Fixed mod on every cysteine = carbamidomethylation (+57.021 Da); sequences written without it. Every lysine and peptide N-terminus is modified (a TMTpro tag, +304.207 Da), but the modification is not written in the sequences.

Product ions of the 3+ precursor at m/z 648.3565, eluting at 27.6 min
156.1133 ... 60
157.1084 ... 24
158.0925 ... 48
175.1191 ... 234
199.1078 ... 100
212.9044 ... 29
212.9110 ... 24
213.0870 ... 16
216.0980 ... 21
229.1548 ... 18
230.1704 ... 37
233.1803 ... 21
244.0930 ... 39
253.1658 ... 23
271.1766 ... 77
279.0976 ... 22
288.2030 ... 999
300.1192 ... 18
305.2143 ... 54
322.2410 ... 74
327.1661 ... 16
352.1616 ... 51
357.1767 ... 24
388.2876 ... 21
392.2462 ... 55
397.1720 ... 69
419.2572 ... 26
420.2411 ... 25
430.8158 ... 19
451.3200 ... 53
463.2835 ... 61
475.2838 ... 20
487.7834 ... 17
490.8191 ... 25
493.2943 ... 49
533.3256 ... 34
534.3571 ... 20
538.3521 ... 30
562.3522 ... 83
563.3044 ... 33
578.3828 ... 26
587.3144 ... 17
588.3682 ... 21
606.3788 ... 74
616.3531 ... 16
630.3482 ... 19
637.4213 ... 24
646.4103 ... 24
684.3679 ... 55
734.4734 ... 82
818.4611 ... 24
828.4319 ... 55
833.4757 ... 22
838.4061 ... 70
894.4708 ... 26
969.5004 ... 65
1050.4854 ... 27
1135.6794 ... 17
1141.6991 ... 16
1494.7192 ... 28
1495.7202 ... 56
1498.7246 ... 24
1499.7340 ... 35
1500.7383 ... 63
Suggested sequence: STLPDRPSTPPSDLR
Confidence: secure, 99%
Modified residues: only the fixed ones; Molecular formula: C77[13C]7H140N22[15N]2O28; Calculated mass: 1942.0444 Da; Error: +1.7 ppm; Share of listed intensity explained: 61%; Cleavages seen: 9 of 14; Order not shown by the fragments: P4-D5, P7-T9, P11-D13
Fragment matches:
156.1133 ... 60 ?
157.1084 ... 24 y1-H2O
158.0925 ... 48 y1-NH3
175.1191 ... 234 y1
199.1078 ... 100 internal-TP
212.9044 ... 29 ?
212.9110 ... 24 ?
213.0870 ... 16 internal-PD
216.0980 ... 21 ?
229.1548 ... 18 ?
230.1704 ... 37 ?
233.1803 ... 21 ?
244.0930 ... 39 ?
253.1658 ... 23 ?
271.1766 ... 77 y2-NH3
279.0976 ... 22 ?
288.2030 ... 999 y2
300.1192 ... 18 internal-PSD
305.2143 ... 54 tag ion
322.2410 ... 74 ?
327.1661 ... 16 ?
352.1616 ... 51 ?
357.1767 ... 24 ?
388.2876 ... 21 ?
392.2462 ... 55 b1
397.1720 ... 69 internal-PPSD
419.2572 ... 26 ?
420.2411 ... 25 ?
430.8158 ... 19 ?
451.3200 ... 53 ?
463.2835 ... 61 ?
475.2838 ... 20 b2-H2O
487.7834 ... 17 b6++
490.8191 ... 25 ?
493.2943 ... 49 b2
533.3256 ... 34 ?
534.3571 ... 20 ?
538.3521 ... 30 ?
562.3522 ... 83 ?
563.3044 ... 33 y10++
578.3828 ... 26 a3
587.3144 ... 17 y5
588.3682 ... 21 b3-H2O
606.3788 ... 74 b3
616.3531 ... 16 ?
630.3482 ... 19 b9++
637.4213 ... 24 ?
646.4103 ... 24 ?
684.3679 ... 55 y6
734.4734 ... 82 ?
818.4611 ... 24 b5
828.4319 ... 55 b13++
833.4757 ... 22 ?
838.4061 ... 70 ?
894.4708 ... 26 ?
969.5004 ... 65 y9
1050.4854 ... 27 ?
1135.6794 ... 17 ?
1141.6991 ... 16 ?
1494.7192 ... 28 ?
1495.7202 ... 56 ?
1498.7246 ... 24 ?
1499.7340 ... 35 ?
1500.7383 ... 63 ?

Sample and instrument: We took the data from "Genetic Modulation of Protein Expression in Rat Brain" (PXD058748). The sample was taken from Rattus norvegicus. Conditions of this sample: material: whole brain. The digesting enzyme was trypsin. Instrument used: Orbitrap Fusion. Fragmentation used: HCD.